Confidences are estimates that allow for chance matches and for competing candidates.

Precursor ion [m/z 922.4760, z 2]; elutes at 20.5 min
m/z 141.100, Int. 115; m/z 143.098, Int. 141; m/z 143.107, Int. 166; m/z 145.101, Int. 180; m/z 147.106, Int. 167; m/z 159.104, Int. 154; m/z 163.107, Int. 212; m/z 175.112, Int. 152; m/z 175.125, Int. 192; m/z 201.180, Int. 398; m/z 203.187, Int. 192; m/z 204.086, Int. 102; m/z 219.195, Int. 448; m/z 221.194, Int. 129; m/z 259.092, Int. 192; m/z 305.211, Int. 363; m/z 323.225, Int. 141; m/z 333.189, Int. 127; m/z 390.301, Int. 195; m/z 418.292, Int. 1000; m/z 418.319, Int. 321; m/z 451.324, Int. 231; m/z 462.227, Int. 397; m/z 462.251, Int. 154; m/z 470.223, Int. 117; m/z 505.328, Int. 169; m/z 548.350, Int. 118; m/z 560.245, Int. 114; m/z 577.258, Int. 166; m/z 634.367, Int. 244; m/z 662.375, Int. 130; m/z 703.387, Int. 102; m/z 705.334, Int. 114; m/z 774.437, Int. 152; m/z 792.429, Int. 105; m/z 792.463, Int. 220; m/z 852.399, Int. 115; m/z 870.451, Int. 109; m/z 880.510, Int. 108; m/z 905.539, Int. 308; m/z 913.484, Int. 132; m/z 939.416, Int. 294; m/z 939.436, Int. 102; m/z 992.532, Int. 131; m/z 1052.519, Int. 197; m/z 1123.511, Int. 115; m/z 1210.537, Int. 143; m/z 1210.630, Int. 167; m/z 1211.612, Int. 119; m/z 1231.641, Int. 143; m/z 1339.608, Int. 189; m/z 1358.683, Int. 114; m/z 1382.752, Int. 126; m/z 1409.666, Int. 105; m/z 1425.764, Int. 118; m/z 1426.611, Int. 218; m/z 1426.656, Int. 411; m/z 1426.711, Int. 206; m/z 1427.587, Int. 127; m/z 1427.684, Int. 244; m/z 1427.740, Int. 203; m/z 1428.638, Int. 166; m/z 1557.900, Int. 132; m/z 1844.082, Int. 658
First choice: [iTRAQ8plex]-ISESAISFQDEASR
Posterior probability: 99%
PTMs: an iTRAQ 8-plex tag on the N-terminus
Error: +5.9 ppm
Matched intensity: 35%
Cleavages seen: 9 of 13
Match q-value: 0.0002
Measured neutral mass: 1842.937 Da
Fragment annotation: 305.211 = cleaved tag; 333.189 = y3; 390.301 = a1; 418.292 = b1; 462.227 = y4; 505.328 = b2; 577.258 = y5; 634.367 = b3; 703.387 = b4-H2O; 774.437 = b5-H2O; 792.429 = b5; 852.399 = y7; 905.539 = b6; 939.416 = y8; 1052.519 = y9; 1339.608 = y12; 1426.656 = y13

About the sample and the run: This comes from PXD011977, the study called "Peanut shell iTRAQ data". Species of origin: Arachis hypogaea. Sample details: run type: fraction series; material: shell; extract: high-pH reversed-phase peptide fraction; itraq channels: mixed treatment conditions. Proteins were cut into peptides with trypsin. Note that the instrument was TripleTOF 5600.